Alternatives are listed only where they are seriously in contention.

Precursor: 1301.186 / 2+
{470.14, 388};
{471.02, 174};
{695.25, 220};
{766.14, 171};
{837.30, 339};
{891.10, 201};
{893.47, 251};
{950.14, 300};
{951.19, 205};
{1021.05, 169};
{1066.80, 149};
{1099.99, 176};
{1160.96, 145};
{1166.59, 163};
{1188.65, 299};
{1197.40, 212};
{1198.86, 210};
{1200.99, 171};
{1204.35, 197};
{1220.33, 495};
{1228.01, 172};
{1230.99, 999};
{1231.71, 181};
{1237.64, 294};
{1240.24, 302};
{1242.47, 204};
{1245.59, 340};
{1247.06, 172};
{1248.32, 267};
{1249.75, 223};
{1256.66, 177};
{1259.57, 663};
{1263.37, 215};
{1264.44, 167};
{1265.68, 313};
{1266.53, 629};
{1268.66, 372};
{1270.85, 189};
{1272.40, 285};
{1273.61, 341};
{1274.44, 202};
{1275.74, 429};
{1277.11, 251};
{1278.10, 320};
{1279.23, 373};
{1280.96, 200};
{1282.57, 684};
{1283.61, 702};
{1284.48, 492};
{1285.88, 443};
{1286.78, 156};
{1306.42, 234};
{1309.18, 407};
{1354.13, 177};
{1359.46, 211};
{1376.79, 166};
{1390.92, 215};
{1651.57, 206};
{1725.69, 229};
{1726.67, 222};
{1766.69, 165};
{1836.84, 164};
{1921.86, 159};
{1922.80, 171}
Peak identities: 695.25: y6, 766.14: y7 +A, 837.30: y8 +A, 950.14: y9 +I, 1725.69: y16, 1921.86: y18 +PV, 1066.80: y20++ +PL, 470.14: b4, 951.19: y9 isotope, 1726.67: y16 isotope, 1922.80: y18 isotope
Match: (cam)-AQNVPLPVSTLVEFVIAATDC(cam)TAK
Estimated probability: 0.40
Precursor neutral mass: 2600.357 Da

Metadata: The enzyme used for digestion was trypsin. The data were collected using CID fragmentation. Fragments were measured at unit resolution, so match them within 0.5 m/z.